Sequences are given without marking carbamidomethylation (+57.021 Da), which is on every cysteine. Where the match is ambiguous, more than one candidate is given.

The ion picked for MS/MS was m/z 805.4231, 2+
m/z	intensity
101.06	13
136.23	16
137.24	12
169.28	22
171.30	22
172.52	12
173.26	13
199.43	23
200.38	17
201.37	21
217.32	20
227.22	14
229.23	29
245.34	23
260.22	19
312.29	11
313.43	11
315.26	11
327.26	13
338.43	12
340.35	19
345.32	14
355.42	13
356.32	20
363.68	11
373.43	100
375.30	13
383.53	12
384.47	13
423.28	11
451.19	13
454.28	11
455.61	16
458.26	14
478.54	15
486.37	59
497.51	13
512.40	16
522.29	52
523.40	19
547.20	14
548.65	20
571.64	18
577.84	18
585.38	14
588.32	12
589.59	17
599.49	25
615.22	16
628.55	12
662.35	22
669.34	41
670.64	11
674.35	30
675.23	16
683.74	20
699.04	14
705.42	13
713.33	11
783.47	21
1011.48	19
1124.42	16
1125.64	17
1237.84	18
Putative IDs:
  LMQLIVENFPSYR (firm)
Modifications: none
Calculated monoisotopic mass: 1608.8334 Da
Explained intensity: 44%
Cleavages seen: 8 of 12
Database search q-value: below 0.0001
Taxon: Mus musculus
Stretches of unproven order: L1-M2, V6-E7, P10-S11, Y12-R13
Peak identities:
- y2+ +YR, 338.43
- y4+ +PS, 522.29
- y5+ +F, 669.34
- y6+ +N, 783.47
- y8+ +VE, 1011.48
- y10+ +LI, 1237.84
- y11++ +Q, 683.74
- b2+ +LM, 245.34
- b3+ +Q, 373.43
- b4+ +L, 486.37
- b5+ +I, 599.49
- y11-H2O++, 674.35
- b2-H2O+, 227.22
- b3-NH3+, 356.32
- a2+, 217.32
- a3+, 345.32
- a4+, 458.26
- Y immonium, 136.23
- y4+ 13C, 523.40

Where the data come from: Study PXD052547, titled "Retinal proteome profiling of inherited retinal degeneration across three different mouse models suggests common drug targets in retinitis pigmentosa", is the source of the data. Source organism: Mus musculus. Sample conditions: material: retina; genotype: RhoP23H/WT heterozygous; health: retinitis pigmentosa model (autosomal dominant). The enzyme used for digestion was trypsin. Acquired on Orbitrap Fusion Lumos with HCD. Fragment m/z values are accurate only to about 0.5.